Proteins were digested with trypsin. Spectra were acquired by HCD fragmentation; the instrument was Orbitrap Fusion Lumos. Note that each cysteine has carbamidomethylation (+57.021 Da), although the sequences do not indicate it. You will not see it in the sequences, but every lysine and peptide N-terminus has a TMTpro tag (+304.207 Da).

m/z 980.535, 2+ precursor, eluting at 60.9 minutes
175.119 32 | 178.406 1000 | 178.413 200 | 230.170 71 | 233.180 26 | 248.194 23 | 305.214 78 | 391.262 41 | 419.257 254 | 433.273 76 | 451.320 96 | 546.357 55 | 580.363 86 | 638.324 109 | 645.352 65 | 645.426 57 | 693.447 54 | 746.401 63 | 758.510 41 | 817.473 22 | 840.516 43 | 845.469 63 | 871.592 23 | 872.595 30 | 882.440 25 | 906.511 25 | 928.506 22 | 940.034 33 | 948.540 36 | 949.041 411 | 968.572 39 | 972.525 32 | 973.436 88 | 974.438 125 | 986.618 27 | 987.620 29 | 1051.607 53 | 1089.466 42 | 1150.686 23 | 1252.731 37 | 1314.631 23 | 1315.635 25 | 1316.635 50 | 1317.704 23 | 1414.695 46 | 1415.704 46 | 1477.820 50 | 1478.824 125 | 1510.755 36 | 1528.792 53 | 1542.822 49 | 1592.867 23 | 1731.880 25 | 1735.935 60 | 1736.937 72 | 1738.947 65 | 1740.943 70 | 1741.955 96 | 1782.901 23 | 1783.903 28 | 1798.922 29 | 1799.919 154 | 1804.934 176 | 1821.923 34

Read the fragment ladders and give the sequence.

A neutral mass of 1959.055 Da follows from the precursor at m/z 980.535 with charge 2+.

y-ion series, C-terminus onward, starting at 19.018 (water plus a proton):
y1 451.320: +432.302 = K(+304.21)
y2 580.363: +129.043 = E
y3 693.447: +113.084 = L/I
y4 840.516: +147.069 = F
y5 968.572: +128.056 = Q
Remainder from the last y ion to MH+: 991.49 = a gap of unknown composition

b-ion series, N-terminus onward, starting at 1.007 (a proton):
b1 419.257: +418.250 = N with the terminal +304.21
b3 645.352: +226.095 = maybe E + P; order not shown
b4 746.401: +101.049 = T
b5 845.469: +99.068 = V

The complement of y 968.572 lies 147.03 from b 845.469: M(+15.99)

So far the sequence reads N{226.095}TVM[Oxidation]QFLEK, with masses in place of the unread parts. L = Leu or Ile.

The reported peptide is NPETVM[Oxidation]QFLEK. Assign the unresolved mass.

Gap 226.095 -> PE (226.095)
Its calculated mass is 1959.063 Da, and the precursor gives 1959.055.

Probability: 0.99
Annotation: 419.257 [b1] | 451.320 [y1] | 580.363 [y2] | 305.214 [intact tag] | 645.352 [b3] | 746.401 [b4] | 845.469 [b5] | 693.447 [y3] | 1051.607 [y6-CH4SO] | 1477.820 [y10-CH4SO] | 840.516 [y4] | 391.262 [a1] | 968.572 [y5] | 948.540 [parent-CH4SO++] | 1150.686 [y7-CH4SO] | 928.506 [b6-CH4SO] | 817.473 [a5]